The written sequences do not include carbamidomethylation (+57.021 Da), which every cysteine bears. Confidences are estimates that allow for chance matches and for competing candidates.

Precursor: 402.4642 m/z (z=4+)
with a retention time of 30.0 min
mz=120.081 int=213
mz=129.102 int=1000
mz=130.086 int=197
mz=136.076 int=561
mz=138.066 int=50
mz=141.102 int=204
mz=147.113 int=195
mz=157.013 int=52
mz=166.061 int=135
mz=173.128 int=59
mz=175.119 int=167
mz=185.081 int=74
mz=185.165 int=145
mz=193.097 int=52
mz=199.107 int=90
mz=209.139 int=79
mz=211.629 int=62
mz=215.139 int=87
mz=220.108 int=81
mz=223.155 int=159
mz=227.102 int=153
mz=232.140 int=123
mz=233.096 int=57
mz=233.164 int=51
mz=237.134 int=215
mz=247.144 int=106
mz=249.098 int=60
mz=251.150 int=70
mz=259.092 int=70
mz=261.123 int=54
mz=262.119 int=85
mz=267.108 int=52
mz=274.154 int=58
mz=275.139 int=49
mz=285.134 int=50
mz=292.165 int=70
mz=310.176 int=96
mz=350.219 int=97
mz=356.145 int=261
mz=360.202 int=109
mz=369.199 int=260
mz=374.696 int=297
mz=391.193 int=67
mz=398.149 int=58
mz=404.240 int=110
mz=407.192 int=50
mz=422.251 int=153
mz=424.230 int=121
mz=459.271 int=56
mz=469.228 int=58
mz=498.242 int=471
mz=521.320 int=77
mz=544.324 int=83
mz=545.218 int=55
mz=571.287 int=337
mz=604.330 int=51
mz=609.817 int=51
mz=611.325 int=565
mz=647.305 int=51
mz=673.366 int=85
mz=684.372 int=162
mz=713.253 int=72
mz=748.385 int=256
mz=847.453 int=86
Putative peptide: KYPEEIVHIEHGR
ID confidence: 99%
Modifications: none | Chemical formula: C72H111N21O21 | Calculated monoisotopic mass: 1605.8263 Da | Error: +0.8 ppm | Bond coverage: 10 of 12 | From protein: AMP deaminase (ampd2a, A0A8C4I0F2) | Taxon: Dicentrarchus labrax | Precursor neutral mass: 1605.828 Da
Labelled peaks:
- y5, 611.325
- imm Y, 136.076
- y4, 498.242
- y6++, 374.696
- int(PEE), 356.145
- y3, 369.199
- y6, 748.385
- y1, 175.119
- y2, 232.140
- y7++, 424.230
- int(IVH), 350.219
- y7, 847.453
- b2, 292.165
- b2-H2O, 274.154
- int(PEEI), 469.228
- y10++, 609.817
- b5, 647.305
- b2-NH3, 275.139

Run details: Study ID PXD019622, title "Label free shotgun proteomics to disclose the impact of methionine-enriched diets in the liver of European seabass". The specimen is from Dicentrarchus labrax. Recorded for this sample: material: liver; time: 85 days of feeding. Proteins were proteolysed with trypsin. Measurements were performed with Q Exactive as the instrument.